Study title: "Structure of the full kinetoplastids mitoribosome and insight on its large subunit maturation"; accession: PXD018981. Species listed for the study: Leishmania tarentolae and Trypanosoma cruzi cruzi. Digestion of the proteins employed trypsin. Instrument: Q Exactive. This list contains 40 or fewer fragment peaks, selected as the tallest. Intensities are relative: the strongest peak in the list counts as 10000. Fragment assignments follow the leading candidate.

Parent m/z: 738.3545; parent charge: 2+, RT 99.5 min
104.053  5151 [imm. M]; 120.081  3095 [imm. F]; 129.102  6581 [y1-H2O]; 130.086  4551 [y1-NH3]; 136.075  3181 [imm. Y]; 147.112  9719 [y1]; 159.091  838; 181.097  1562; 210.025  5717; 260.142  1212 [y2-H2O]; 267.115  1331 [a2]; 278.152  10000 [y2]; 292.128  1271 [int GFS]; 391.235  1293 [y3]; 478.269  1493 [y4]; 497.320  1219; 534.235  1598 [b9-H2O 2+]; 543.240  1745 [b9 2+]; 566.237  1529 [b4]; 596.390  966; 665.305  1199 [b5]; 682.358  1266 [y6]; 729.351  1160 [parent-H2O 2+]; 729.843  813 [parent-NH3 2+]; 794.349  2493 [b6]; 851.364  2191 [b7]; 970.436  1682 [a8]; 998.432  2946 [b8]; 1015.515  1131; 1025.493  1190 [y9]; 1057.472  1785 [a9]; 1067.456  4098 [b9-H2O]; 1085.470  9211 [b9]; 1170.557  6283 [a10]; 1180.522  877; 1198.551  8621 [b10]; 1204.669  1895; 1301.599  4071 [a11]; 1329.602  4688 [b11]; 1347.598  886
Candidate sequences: {"MYRDVEGFSLMK": "very high, 99%"}
Mods: none; Monoisotopic mass: 1474.6949 Da; Precursor mass error: -0.3 ppm; Matched intensity: 88%; Neutral mass: 1474.694 Da; Residues whose order the peaks leave open: M1-R3